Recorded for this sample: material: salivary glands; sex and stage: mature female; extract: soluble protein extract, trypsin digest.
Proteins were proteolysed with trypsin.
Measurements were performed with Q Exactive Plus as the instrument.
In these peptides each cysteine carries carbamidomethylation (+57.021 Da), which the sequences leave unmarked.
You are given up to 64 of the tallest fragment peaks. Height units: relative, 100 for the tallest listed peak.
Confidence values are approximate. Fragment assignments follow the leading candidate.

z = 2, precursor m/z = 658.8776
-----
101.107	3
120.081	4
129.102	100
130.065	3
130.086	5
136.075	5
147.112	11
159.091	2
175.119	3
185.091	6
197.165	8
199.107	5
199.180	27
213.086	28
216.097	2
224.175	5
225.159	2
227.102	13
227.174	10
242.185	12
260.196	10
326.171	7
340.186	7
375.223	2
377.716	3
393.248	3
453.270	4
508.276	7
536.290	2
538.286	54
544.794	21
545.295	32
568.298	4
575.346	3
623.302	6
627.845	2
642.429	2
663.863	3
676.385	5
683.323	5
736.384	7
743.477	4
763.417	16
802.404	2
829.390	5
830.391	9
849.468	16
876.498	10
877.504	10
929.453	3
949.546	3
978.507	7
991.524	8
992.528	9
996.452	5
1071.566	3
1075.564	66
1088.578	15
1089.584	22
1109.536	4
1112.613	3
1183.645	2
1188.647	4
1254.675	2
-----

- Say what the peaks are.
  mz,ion
129.102,y1-H2O+
1075.564,y9+
538.286,y9++
849.468,y7+
242.185,b2+
147.112,y1+
508.276,y4+
736.384,y6+
340.186,int(IPE)
978.507,y8+
623.302,y5+
130.086,y1-NH3+
683.323,int(PELIDD)
224.175,b2-H2O+
120.081,F immonium
453.270,int(IPEL)
1188.647,y10+
568.298,int(PELID)
393.248,y3+
101.107,a1+
1071.566,b9+
225.159,b2-NH3+
536.290,b9++

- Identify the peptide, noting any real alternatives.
  KIPELIDDFVK [0.99]

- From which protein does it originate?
  Neuropeptide (NEZAVI_LOCUS15864, A0A9P0HV58), residues 151 to 161; the same sequence is also encoded elsewhere (other genes: 1).

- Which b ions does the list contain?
  b2 and b9.

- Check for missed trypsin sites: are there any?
  The number of missed sites is 1: after K1.